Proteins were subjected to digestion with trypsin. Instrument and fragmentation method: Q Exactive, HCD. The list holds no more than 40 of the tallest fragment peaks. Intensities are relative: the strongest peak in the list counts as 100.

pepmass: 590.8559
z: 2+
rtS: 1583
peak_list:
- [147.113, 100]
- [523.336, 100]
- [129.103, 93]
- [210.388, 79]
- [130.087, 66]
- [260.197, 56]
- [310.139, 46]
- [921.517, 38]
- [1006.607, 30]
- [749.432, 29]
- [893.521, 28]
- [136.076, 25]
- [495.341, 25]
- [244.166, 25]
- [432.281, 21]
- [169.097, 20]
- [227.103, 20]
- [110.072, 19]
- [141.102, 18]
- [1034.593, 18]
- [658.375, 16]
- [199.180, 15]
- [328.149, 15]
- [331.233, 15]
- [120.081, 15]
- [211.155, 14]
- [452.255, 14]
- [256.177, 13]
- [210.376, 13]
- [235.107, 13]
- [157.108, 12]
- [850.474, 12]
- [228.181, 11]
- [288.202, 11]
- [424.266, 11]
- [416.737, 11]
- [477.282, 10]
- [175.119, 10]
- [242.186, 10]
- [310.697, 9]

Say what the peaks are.
147.113 -> y1; 260.197 -> y2; 331.233 -> y3; 432.281 -> y4; 658.375 -> y6; 256.177 -> b2; 424.266 -> b4; 523.336 -> b5; 310.697 -> b6^2; 749.432 -> b7; 850.474 -> b8; 921.517 -> b9; 1034.593 -> b10; 129.103 -> y1-18; 130.087 -> y1-17; 242.186 -> y2-18; 416.737 -> b8-18^2; 452.255 -> b9-18^2; 228.181 -> a2; 495.341 -> a5; 893.521 -> a9; 1006.607 -> a10; 141.102 -> int(PA-28); 169.097 -> int(PA); 227.103 -> int(PE); 310.139 -> int(PET-18); 328.149 -> int(PET)

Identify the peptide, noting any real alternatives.
RVPAVPETALK
Certainty: secure

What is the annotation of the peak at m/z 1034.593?
For m/z 1034.593, the assignment is b10: the first 10 residues (RVPAVPETAL), charge 1+.

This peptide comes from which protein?
Large ribosomal subunit protein uL30 (A0A1I8IDL0), residues 104 to 114; it is shared, with other genes numbering 7.